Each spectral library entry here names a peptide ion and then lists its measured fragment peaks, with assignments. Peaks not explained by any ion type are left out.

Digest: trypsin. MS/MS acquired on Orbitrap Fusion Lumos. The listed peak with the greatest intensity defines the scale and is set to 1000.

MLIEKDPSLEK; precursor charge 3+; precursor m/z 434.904
```
- 104.053:422 <imm. M>
- 129.102:348 <y(1)-H2O>
- 130.086:128 <y(1)-NH3>
- 147.113:175 <y(1)>
- 199.180:251 <int(LI-CO)>
- 215.139:188 <int(IE-CO)>
- 217.136:917 <a(2)>
- 227.175:74 <int(LI)>
- 243.134:72 <int(IE)>
- 245.131:160 <b(2)>
- 258.144:185 <y(2)-H2O>
- 276.155:98 <y(2)>
- 355.159:64 <int(EKD-H2O)>
- 373.172:106 <int(EKD)>
- 389.238:72 <y(3)>
- 408.726:68 <y(7)++>
- 427.216:102 <int(PSLE)>
- 476.270:124 <y(4)>
- 486.256:132 <int(IEKD)>
- 573.323:1000 <y(5)>
- 670.341:109 <y(6)-H2O>
- 688.349:263 <y(6)>
- 816.442:274 <y(7)>
- 927.476:280 <y(8)-H2O>
- 945.487:320 <y(8)>
- 1058.575:102 <y(9)>
- 1171.661:68 <y(10)>
```
How sure: confident

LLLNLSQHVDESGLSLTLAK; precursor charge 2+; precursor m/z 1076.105
```
- 129.102:272 <y(1)-H2O>
- 130.086:148 <y(1)-NH3>
- 147.112:373 <y(1)>
- 199.180:544 <a(2)>
- 200.139:279 <y(2)-H2O>
- 215.139:176 <int(LT)>
- 218.150:759 <y(2)>
- 227.175:943 <b(2)>
- 228.134:435 <int(LN)>
- 331.233:570 <y(3)>
- 340.260:243 <b(3)>
- 341.217:430 <int(LLN)>
- 432.280:466 <y(4)>
- 454.303:406 <b(4)>
- 545.368:129 <y(5)>
- 567.390:145 <b(5)>
- 889.531:282 <y(9)>
- 919.532:340 <b(8)>
- 1018.591:657 <b(9)>
- 1133.611:768 <b(10)>
- 1232.659:461 <y(12)>
- 1262.684:158 <b(11)>
- 1369.728:1000 <y(13)>
- 1388.723:268 <b(13)-H2O>
- 1406.729:329 <b(13)>
- 1519.834:239 <b(14)>
- 1584.825:218 <y(15)>
- 1588.832:332 <b(15)-H2O>
- 1925.044:279 <y(18)>
```
How sure: confident

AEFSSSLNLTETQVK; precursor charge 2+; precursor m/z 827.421
```
- 102.055:79 <imm. E>
- 120.081:914 <imm. F>
- 130.086:77 <y(1)-NH3>
- 147.113:126 <y(1)>
- 173.092:523 <a(2)>
- 201.087:1000 <b(2)>
- 207.113:155 <int(FS-CO)>
- 228.134:112 <int(LN)>
- 230.114:108 <int(TQ)>
- 235.107:214 <int(FS)>
- 246.181:138 <y(2)>
- 329.181:85 <int(NLT)>
- 348.155:203 <b(3)>
- 356.228:81 <y(3)-H2O>
- 357.216:88 <y(3)-NH3>
- 374.239:117 <y(3)>
- 417.173:98 <b(4)-H2O>
- 435.185:92 <b(4)>
- 460.200:74 <int(TETQ)>
- 475.287:495 <y(4)>
- 586.316:74 <y(5)-H2O>
- 604.329:305 <y(5)>
- 705.377:749 <y(6)>
- 818.463:371 <y(7)>
- 915.474:121 <y(8)-NH3>
- 932.502:845 <y(8)>
- 1045.587:369 <y(9)>
- 1132.620:449 <y(10)>
- 1201.637:81 <y(11)-H2O>
- 1219.649:459 <y(11)>
- 1288.667:93 <y(12)-H2O>
- 1306.680:446 <y(12)>
- 1453.745:122 <y(13)>
```
How sure: confident